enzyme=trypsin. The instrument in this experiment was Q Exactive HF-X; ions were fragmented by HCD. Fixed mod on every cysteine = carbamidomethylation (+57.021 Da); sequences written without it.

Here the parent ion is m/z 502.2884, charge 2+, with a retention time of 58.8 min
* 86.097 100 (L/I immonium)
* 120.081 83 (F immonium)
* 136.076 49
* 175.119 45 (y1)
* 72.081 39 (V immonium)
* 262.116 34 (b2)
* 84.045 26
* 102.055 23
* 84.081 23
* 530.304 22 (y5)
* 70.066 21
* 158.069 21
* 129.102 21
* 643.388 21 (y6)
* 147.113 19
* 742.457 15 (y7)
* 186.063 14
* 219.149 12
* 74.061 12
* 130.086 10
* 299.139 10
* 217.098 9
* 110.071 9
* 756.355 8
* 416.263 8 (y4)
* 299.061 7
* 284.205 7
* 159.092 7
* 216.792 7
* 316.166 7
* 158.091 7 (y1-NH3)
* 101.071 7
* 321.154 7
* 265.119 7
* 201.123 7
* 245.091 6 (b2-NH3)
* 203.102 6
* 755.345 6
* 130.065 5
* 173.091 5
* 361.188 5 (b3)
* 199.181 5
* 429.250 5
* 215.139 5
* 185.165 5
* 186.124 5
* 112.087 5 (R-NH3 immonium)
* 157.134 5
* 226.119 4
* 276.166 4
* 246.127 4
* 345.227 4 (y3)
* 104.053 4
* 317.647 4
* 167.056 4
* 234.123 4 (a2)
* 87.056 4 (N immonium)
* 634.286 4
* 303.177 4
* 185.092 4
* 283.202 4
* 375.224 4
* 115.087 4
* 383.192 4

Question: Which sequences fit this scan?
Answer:
  FNVINAGLR, probability 99%

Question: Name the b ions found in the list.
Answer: b2 and b3.